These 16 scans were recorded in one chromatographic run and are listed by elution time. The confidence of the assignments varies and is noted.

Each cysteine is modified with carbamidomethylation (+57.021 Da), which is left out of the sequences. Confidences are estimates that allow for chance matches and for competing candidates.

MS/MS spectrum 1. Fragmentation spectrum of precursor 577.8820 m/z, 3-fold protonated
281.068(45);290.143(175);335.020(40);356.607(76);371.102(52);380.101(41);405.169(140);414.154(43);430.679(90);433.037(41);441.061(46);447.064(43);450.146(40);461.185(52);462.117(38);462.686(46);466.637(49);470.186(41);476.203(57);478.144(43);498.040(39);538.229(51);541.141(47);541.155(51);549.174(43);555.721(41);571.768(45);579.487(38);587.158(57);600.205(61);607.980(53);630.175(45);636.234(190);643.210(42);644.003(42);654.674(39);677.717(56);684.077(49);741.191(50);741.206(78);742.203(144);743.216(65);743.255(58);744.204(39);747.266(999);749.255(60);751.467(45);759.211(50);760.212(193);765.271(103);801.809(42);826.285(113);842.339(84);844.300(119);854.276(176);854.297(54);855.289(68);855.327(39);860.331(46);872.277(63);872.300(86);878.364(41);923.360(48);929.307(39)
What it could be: {"ECCHGDLLE[Dehydrated]CADDR": "85%"}
Modified residues: dehydration on E9; Chemical formula: C66H102N22O27S3; Mass error: -11.8 ppm; Cleavages seen: 7 of 13; Observed mass: 1730.624 Da
Peaks accounted for: 290.143 -> y2 | 371.102 -> b6-H2O++ | 405.169 -> y3 | 430.679 -> y7++ | 476.203 -> y4 | 636.234 -> y5 | 741.206 -> b6-H2O | 747.266 -> y6 | 759.211 -> b6 | 842.339 -> y7-H2O | 844.300 -> a7 | 872.300 -> b7

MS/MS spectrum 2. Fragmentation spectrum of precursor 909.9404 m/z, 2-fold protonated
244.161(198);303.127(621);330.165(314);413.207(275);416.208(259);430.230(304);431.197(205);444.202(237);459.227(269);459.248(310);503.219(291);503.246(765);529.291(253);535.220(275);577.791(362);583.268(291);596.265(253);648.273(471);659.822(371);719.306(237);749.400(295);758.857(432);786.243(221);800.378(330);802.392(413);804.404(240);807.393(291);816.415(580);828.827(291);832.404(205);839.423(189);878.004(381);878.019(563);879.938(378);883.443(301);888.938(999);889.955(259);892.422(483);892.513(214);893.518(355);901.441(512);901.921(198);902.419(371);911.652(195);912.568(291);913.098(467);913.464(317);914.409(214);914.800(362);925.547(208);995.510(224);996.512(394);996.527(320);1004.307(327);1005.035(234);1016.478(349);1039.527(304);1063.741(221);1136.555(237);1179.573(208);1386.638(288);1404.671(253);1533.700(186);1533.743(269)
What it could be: no peptide assigned
Observed mass: 1817.866 Da

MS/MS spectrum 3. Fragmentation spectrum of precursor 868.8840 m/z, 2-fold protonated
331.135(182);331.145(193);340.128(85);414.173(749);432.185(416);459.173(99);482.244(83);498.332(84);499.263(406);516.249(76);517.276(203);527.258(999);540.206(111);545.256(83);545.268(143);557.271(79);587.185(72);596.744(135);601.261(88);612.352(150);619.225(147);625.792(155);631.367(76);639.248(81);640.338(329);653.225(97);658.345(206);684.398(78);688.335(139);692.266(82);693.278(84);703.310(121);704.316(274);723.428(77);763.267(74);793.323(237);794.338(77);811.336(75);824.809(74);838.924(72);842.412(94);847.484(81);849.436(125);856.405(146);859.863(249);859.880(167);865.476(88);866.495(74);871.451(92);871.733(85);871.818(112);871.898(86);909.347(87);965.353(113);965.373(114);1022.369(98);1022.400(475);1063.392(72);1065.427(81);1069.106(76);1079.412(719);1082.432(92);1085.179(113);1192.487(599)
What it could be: {"GCITIIGGGDT[Dehydrated]ATCCAK": "50%", "GCITIIGGGD[Dehydrated]TATCCAK": "25%", "GCITIIGGGDTAT[Dehydrated]CCAK": "10%"}
Localization is not certain.
Observed mass: 1735.753 Da
Peaks accounted for for the leading candidate: 331.145 -> b3 | 414.173 -> b4-H2O | 432.185 -> b4 | 517.276 -> a5 | 527.258 -> b5-H2O | 540.206 -> y11++ | 545.268 -> b5 | 596.744 -> y12++ | 639.248 -> y5 | 640.338 -> b6-H2O | 658.345 -> b6 | 692.266 -> y6-H2O | 693.278 -> y6-NH3 | 793.323 -> y7 | 859.880 -> precursor-H2O++ | 965.373 -> y9 | 1022.400 -> y10 | 1079.412 -> y11 | 1192.487 -> y12

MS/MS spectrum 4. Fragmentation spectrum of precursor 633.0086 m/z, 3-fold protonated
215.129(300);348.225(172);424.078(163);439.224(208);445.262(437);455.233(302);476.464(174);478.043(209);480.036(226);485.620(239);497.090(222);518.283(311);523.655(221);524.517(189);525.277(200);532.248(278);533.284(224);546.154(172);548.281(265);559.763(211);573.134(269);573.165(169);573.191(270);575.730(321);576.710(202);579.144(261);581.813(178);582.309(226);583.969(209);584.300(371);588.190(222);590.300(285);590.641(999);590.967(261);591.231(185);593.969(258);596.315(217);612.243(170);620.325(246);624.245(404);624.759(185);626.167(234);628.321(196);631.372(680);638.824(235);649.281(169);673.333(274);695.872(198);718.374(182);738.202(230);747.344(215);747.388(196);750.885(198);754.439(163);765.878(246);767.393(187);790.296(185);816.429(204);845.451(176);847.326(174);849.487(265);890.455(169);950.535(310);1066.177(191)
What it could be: {"KHLEINPDHS[Dehydrated]IIETLR": "35%"}
Observed mass: 1896.004 Da
Peaks accounted for: 518.283 -> y4 | 533.284 -> y9++ | 581.813 -> y10++ | 582.309 -> y10++ iso1 | 631.372 -> y5 | 638.824 -> y11++ | 718.374 -> b6-NH3 | 750.885 -> y13-H2O++ | 816.429 -> y14++ | 950.535 -> y8

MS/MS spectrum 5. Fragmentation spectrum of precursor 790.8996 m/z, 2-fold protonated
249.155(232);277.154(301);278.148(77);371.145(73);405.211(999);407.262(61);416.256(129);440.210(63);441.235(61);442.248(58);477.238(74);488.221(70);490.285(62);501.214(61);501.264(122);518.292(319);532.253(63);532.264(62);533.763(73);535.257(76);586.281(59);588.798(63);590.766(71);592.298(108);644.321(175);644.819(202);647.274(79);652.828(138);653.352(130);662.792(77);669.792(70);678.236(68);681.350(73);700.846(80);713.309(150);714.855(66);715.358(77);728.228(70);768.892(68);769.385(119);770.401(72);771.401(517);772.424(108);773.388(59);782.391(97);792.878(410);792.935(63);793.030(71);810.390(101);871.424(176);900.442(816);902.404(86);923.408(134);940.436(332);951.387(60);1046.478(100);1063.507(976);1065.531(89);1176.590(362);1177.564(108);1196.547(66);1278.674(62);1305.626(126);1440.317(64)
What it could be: {"IYQIYEGT[Dehydrated]SQIQR": "50%", "IYQIYEGTS[Dehydrated]QIQR": "35%"}
Localization is not certain.
Observed mass: 1579.785 Da
Peaks accounted for for the leading candidate: 249.155 -> a2 | 277.154 -> b2 | 405.211 -> b3 | 416.256 -> y3 | 501.264 -> b4-NH3 | 518.292 -> b4 | 532.264 -> y9++ | 588.798 -> y10++ | 644.321 -> y11-NH3++ | 644.819 -> y11-NH3++ iso1 | 652.828 -> y11++ | 681.350 -> b5 | 771.401 -> y7 | 782.391 -> precursor-NH3++ | 810.390 -> b6 | 900.442 -> y8 | 1046.478 -> y9-NH3 | 1063.507 -> y9 | 1176.590 -> y10

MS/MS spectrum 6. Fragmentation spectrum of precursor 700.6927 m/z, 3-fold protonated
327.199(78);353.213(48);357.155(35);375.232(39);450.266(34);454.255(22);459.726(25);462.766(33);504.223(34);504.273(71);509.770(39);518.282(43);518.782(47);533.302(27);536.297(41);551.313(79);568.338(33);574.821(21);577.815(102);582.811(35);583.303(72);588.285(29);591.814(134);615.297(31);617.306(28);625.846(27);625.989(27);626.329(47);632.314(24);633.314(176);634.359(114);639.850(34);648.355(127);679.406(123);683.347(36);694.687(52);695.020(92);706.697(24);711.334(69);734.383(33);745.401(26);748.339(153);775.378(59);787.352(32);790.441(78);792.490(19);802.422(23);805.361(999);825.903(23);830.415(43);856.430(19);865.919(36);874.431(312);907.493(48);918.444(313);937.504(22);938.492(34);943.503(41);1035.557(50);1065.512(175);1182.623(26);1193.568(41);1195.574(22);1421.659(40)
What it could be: {"[Glu->pyro-Glu]-ELKPTKPMQFLGDEETVR": "70%"}
Observed mass: 2099.056 Da
Peaks accounted for: 327.199 -> KPT internal | 353.213 -> b3 | 357.155 -> PMQ internal | 375.232 -> y3 | 450.266 -> b4 | 454.255 -> b8++ | 459.726 -> y8++ | 504.223 -> PMQF internal | 504.273 -> y4 | 509.770 -> b9-NH3++ | 518.282 -> b9++ | 518.782 -> b9++ iso1 | 533.302 -> b5-H2O | 551.313 -> b5 | 582.811 -> b10-H2O++ | 583.303 -> b10-NH3++ | 588.285 -> y10-H2O++ | 591.814 -> b10++ | 617.306 -> PMQFL internal | 625.989 -> y16+++ | 626.329 -> y16+++ iso1 | 633.314 -> y5 | 648.355 -> b11++ | 679.406 -> b6 | 683.347 -> PTKPMQ internal | 694.687 -> precursor-H2O+++ | 695.020 -> precursor-NH3+++ | 711.334 -> y12++ | 734.383 -> b13++ | 748.339 -> y6 | 775.378 -> y13++ | 787.352 -> y7-H2O | 805.361 -> y7 | 825.903 -> y14++ | 865.919 -> y15-NH3++ | 874.431 -> y15++ | 907.493 -> b8 | 918.444 -> y8 | 1035.557 -> b9 | 1065.512 -> y9 | 1182.623 -> b10 | 1193.568 -> y10 | 1421.659 -> y12

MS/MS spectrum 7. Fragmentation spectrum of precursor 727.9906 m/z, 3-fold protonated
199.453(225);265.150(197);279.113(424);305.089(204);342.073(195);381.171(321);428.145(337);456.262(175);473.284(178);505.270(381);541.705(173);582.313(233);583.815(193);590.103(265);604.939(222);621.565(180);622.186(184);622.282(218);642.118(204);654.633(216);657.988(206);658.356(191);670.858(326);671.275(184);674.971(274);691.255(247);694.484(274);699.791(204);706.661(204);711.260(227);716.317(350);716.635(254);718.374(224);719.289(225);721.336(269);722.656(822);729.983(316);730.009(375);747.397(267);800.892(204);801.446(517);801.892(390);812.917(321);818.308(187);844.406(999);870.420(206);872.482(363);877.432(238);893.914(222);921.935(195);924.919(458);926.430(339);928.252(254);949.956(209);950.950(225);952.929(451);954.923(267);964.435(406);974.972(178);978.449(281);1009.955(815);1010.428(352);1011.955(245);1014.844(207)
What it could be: {"YGGGCSEMLM[Oxidation]AHAVTQLANR": "80%", "YGGGCSEM[Oxidation]LMAHAVTQLANR": "10%"}
Localization is not certain.
Observed mass: 2180.950 Da
Peaks accounted for for the leading candidate: 305.089 -> GCS internal | 456.262 -> y4-NH3 | 473.284 -> y4 | 505.270 -> y9++ | 654.633 -> y18+++ | 670.858 -> y12++ | 691.255 -> b13++ | 706.661 -> precursor-CH4SO+++ | 800.892 -> y14++ | 801.446 -> y7 | 844.406 -> y15++ | 872.482 -> y8 | 952.929 -> y17++ | 1009.955 -> y19++

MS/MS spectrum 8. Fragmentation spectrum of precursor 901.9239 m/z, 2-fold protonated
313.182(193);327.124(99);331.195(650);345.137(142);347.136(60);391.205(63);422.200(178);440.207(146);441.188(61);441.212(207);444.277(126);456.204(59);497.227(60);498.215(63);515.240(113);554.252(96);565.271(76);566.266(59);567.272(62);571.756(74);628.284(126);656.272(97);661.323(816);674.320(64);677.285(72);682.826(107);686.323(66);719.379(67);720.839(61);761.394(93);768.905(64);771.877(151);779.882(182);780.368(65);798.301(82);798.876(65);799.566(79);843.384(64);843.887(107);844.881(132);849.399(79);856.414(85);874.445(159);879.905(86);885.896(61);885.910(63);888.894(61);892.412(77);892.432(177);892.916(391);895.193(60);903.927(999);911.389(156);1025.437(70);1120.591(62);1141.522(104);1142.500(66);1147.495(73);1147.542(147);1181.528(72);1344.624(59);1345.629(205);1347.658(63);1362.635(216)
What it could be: unidentified
Observed mass: 1801.833 Da

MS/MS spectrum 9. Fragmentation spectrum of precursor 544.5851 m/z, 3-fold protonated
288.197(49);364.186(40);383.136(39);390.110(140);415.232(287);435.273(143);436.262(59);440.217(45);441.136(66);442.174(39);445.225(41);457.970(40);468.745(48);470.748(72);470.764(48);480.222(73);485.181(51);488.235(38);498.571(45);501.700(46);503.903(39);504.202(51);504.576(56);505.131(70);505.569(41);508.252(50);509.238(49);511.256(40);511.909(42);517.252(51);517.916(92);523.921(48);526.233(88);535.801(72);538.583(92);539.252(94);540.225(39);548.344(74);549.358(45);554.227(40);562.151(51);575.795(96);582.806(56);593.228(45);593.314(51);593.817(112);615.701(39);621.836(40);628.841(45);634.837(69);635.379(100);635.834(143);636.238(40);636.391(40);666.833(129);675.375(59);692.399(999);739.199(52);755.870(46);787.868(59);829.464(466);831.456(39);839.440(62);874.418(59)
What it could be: {"GE[Dehydrated]MM[Oxidation]DLQHGSLFLR": "85%"}
Modified residues: dehydration on E2 and oxidation on M4; Chemical formula: C70H110N20O21S2; Mass error: -16.0 ppm; Cleavages seen: 9 of 13; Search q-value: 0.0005; Observed mass: 1630.733 Da
Peaks accounted for: 288.197 -> y2 | 383.136 -> b4-CH4SO | 390.110 -> E[Dehydrated]MM[Oxidation] internal | 415.232 -> y7++ | 470.748 -> y8-NH3++ | 504.202 -> M[Oxidation]DLQ internal | 535.801 -> y9++ | 538.583 -> precursor-H2O+++ | 548.344 -> y4 | 562.151 -> b5 | 593.314 -> y10++ | 634.837 -> y11-CH4SO++ | 635.379 -> y5 | 666.833 -> y11++ | 675.375 -> y6-NH3 | 692.399 -> y6 | 755.870 -> y13-CH4SO++ | 787.868 -> y13++ | 829.464 -> y7

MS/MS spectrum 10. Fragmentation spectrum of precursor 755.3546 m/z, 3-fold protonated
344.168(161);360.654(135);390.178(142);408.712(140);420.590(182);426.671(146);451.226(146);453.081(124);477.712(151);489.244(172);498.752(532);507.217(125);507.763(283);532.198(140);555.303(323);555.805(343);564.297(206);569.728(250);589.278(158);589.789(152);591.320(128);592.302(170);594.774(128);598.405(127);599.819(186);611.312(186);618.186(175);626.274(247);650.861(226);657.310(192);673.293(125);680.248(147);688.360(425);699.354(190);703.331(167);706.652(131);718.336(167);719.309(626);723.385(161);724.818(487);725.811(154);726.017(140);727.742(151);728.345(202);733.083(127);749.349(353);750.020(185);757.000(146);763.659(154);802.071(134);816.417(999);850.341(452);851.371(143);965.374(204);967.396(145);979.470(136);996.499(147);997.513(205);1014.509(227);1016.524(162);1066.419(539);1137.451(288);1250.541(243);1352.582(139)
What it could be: {"IPSAVGYQPTLATDMGT[Dehydrated]M[Oxidation]QER": "25%", "IPSAVGYQPTLATDMGTM[Oxidation]QE[Dehydrated]R": "15%"}
Localization is not certain.
Observed mass: 2263.042 Da
Peaks accounted for for the leading candidate: 688.360 -> b7 | 719.309 -> y6 | 724.818 -> y13++ | 749.349 -> precursor-H2O+++ | 816.417 -> b8 | 850.341 -> y7 | 965.374 -> y8 | 996.499 -> b10-H2O | 1014.509 -> b10 | 1066.419 -> y9 | 1137.451 -> y10 | 1250.541 -> y11

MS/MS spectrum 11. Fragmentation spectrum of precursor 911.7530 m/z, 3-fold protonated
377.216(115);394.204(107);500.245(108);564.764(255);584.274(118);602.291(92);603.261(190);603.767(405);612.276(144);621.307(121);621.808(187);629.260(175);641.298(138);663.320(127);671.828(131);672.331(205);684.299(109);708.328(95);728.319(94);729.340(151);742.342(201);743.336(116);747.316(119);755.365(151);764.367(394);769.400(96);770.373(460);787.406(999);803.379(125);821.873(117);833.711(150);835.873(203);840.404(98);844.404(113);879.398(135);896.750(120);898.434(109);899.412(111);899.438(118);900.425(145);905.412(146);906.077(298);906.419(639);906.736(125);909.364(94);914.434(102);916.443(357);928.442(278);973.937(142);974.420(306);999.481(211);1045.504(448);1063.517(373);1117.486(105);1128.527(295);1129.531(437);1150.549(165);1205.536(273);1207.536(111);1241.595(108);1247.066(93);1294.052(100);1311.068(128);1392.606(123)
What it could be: {"AYHEQLSVAEITN[Ammonia-loss]ACFEPANQMVK": "70%"}
Observed mass: 2732.237 Da
Peaks accounted for: 377.216 -> y3 | 394.204 -> y7++ | 500.245 -> b9++ | 564.764 -> b10++ | 602.291 -> y5-NH3 | 603.261 -> y10-H2O++ | 603.767 -> y10-NH3++ | 612.276 -> y10++ | 621.307 -> b11++ | 629.260 -> b5 | 641.298 -> PANQMV internal | 663.320 -> b12-NH3++ | 671.828 -> b12++ | 672.331 -> b12++ iso1 | 742.342 -> b6 | 770.373 -> y7-NH3 | 787.406 -> y7 | 803.379 -> y14++ | 835.873 -> b15++ | 898.434 -> y8-H2O | 899.438 -> y8-NH3 | 906.077 -> precursor-NH3+++ | 906.419 -> precursor-NH3+++ iso1 | 916.443 -> y8 | 928.442 -> b8 | 973.937 -> b17++ | 999.481 -> b9 | 1045.504 -> y9-H2O | 1063.517 -> y9 | 1128.527 -> b10 | 1205.536 -> y10-H2O | 1241.595 -> b11 | 1294.052 -> b23++

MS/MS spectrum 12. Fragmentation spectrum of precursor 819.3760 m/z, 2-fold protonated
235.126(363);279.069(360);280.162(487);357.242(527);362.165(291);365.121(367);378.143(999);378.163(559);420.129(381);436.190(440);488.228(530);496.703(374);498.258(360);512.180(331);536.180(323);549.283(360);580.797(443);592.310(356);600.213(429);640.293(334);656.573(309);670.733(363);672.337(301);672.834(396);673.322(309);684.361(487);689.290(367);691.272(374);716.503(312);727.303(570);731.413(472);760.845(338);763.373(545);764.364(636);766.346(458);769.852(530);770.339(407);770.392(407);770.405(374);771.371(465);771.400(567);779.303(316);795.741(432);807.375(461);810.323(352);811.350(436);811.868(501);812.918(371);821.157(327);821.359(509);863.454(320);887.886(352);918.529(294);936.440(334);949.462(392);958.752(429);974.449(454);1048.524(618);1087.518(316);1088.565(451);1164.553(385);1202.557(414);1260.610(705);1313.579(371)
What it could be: {"VPT[Phospho]PDVSVVDLTCR": "98%"}
Modified residues: phosphorylation on T3; Chemical formula: C66H113N18O26PS; Mass error: -9.6 ppm; Cleavages seen: 8 of 13; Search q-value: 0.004; Observed mass: 1636.737 Da
Peaks accounted for: 280.162 -> b3-H3PO4 | 378.143 -> b3 | 436.190 -> y3 | 549.283 -> y4 | 672.337 -> y12-H3PO4++ | 672.834 -> y12-H3PO4++ iso1 | 689.290 -> b6 | 760.845 -> y13-H2O++ | 763.373 -> y6 | 769.852 -> y13++ | 770.392 -> precursor-H3PO4++ | 949.462 -> y8 | 974.449 -> b9 | 1048.524 -> y9 | 1202.557 -> b11 | 1260.610 -> y11

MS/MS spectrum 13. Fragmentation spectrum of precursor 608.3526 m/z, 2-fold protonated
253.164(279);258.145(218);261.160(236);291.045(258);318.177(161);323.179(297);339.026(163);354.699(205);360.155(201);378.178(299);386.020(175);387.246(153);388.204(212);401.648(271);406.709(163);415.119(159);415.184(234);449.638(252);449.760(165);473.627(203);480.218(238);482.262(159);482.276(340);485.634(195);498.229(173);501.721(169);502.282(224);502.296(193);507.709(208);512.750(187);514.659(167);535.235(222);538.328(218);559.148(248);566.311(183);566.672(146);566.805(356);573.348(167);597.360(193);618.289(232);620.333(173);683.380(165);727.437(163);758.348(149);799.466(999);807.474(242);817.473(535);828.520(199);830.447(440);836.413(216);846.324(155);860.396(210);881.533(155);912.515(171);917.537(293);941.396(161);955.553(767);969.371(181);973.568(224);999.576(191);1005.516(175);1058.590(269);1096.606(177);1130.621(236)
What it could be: unassigned
Observed mass: 1214.691 Da

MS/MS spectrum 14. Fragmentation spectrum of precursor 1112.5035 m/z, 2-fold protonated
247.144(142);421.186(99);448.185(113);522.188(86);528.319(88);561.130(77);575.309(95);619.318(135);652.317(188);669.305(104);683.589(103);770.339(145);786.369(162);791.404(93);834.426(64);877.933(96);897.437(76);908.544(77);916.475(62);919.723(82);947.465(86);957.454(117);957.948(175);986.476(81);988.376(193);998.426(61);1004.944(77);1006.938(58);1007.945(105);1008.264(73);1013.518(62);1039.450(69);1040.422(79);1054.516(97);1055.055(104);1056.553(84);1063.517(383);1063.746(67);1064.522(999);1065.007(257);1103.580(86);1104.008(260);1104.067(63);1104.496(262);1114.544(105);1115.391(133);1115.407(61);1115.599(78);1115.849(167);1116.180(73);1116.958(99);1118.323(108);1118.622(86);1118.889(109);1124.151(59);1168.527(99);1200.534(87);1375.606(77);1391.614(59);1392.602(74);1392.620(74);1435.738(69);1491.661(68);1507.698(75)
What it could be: no peptide assigned
Observed mass: 2222.992 Da

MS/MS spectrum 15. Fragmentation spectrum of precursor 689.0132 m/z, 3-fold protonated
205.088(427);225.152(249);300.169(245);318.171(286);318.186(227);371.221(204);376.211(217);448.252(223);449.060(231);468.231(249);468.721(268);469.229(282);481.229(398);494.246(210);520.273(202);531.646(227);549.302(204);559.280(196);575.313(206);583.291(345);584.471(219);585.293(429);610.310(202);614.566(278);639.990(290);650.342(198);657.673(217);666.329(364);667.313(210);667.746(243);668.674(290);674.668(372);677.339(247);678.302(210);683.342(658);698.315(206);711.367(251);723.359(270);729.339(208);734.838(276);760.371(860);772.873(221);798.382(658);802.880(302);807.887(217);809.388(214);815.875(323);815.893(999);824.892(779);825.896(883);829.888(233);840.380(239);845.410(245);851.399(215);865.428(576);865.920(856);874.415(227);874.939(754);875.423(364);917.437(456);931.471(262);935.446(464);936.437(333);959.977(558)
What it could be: {"FGIVEGLMTT[Dehydrated]VHSYTATQK": "30%", "FGIVEGLMT[Dehydrated]TVHSYTATQK": "5%"}
Localization is not certain.
Observed mass: 2064.018 Da
Peaks accounted for for the leading candidate: 300.169 -> b3-H2O | 318.186 -> b3 | 376.211 -> y3 | 468.231 -> y8++ | 559.280 -> y10++ | 583.291 -> y16+++ | 585.293 -> b6-H2O | 639.990 -> y18+++ | 666.329 -> y12-H2O++ | 683.342 -> precursor-NH3+++ | 711.367 -> y6 | 723.359 -> y13-NH3++ | 760.371 -> y14++ | 798.382 -> y7 | 815.893 -> y15-H2O++ | 824.892 -> y15++ | 845.410 -> b16++ | 865.428 -> y16-H2O++ | 865.920 -> y16-NH3++ | 874.415 -> y16++ | 917.437 -> y8-H2O | 935.446 -> y8 | 959.977 -> b18++

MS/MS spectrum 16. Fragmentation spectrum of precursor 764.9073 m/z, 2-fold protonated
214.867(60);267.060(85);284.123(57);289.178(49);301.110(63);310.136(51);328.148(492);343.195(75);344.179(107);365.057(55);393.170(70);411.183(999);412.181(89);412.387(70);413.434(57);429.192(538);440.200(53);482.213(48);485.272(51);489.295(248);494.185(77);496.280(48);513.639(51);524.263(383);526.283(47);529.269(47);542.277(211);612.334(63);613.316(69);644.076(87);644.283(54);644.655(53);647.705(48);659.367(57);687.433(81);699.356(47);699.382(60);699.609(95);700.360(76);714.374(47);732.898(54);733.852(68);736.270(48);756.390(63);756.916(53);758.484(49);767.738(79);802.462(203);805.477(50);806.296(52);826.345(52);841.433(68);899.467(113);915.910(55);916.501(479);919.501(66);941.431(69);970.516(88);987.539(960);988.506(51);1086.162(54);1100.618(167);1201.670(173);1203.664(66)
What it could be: {"[Formyl]-GLETIANDVVSLAAK": "90%"}
Modified residues: formylation on the N-terminus; Chemical formula: C66H113N17O24; Mass error: -9.4 ppm; Cleavages seen: 7 of 14; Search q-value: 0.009; Observed mass: 1527.800 Da
Peaks accounted for: 301.110 -> AND internal | 310.136 -> b3-H2O | 328.148 -> b3 | 343.195 -> SLAA internal | 344.179 -> LET internal | 411.183 -> b4-H2O | 429.192 -> b4 | 485.272 -> y10-H2O++ | 489.295 -> y5 | 524.263 -> b5-H2O | 542.277 -> b5 | 613.316 -> b6 | 687.433 -> y7 | 756.390 -> precursor-NH3++ | 802.462 -> y8 | 899.467 -> y9-NH3 | 916.501 -> y9 | 970.516 -> y10-NH3 | 987.539 -> y10 | 1100.618 -> y11 | 1201.670 -> y12

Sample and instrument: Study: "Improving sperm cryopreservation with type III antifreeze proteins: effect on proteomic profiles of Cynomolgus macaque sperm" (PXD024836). The digestion used trypsin. Which instrument? timsTOF Pro.